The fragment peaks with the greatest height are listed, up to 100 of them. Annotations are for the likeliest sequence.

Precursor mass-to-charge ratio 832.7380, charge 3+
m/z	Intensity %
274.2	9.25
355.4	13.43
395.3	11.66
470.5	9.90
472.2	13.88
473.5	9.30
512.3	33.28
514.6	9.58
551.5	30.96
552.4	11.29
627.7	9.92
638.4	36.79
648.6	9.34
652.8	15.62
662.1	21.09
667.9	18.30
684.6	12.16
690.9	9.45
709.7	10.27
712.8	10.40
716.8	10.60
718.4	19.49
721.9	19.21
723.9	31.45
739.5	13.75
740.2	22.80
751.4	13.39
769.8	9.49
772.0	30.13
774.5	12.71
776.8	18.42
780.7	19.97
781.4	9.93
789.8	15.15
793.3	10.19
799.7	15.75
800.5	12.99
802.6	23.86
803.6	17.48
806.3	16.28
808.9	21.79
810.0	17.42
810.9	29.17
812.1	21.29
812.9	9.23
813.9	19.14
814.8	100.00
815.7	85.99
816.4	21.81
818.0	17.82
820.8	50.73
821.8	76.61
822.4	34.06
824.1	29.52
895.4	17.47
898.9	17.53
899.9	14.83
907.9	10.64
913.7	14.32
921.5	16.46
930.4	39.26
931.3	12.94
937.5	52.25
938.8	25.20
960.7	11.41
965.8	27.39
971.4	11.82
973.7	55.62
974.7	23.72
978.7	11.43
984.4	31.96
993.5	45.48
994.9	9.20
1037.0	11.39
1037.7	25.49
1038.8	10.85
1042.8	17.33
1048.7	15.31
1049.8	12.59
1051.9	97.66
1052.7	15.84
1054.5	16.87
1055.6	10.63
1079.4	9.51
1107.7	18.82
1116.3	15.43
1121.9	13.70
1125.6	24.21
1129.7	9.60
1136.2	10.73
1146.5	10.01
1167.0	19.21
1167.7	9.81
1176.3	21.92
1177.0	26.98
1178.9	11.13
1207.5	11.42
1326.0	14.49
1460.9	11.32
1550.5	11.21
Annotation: y3 at 395.3, b5 at 512.3, y5 at 551.5, y5 isotope at 552.4, y6 at 638.4, b15(2+) at 780.7, b7-H2O at 781.4, y16(2+) or b16-H2O(2+) at 820.8, b18(2+) at 930.4, y9 at 937.5, b9 at 971.4, b19(2+) at 973.7, b21(2+) at 1051.9
First choice: DPADIPW[Trp->Kynurenin]GDAGVDFVVEASGVFTK
Confidence: strong, 85%
Runners-up: something else, very weak, 15%
Modifications: oxidation to kynurenine on W7 | Formula: C113H166N26O38 | Measured neutral mass: 2495.192 Da | Residues the ladder does not order: D1-I5, P6-D9, A10-V15, V16-A18, G20-V21, F22-K24

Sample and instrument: The sample was sourced from Selaginella moellendorffii. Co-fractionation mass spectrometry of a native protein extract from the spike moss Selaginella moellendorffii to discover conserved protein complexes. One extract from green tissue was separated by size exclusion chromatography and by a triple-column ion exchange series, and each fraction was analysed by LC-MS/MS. Experimental condition: run type: fraction series; material: green tissue; extract: native protein extract, size exclusion chromatography; fraction: SEC fraction 12. Cleaved with trypsin. The experiment used Orbitrap Fusion Lumos as its mass spectrometer. MS2 resolution: low (0.5 m/z tolerance).